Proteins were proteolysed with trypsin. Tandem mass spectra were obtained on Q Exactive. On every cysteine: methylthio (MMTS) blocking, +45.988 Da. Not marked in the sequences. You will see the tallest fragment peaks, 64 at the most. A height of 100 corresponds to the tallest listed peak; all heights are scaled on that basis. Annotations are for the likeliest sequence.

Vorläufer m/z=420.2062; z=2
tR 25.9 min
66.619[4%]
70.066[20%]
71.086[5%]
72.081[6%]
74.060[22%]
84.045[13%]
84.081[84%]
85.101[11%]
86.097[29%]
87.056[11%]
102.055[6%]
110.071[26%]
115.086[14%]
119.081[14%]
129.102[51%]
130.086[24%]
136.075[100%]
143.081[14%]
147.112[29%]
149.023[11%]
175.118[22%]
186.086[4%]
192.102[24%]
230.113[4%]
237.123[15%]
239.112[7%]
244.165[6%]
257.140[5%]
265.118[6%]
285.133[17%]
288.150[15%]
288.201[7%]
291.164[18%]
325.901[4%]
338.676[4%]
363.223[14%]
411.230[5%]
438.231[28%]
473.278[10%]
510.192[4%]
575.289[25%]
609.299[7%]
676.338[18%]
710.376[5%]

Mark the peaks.
136.075: immonium Y
84.081: immonium K-NH3
129.102: y1-H2O
147.112: y1
438.231: y4
110.071: immonium H
575.289: y5
130.086: y1-NH3
74.060: immonium T
676.338: y6
291.164: y3
285.133: internal HF
237.123: a2
288.150: y5^2
239.112: internal TH
265.118: b2
257.140: internal HF-CO
338.676: y6^2

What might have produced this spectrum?
1. YTHFGSK [99%]

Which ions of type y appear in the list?
y1, y3, y4, y5 and y6.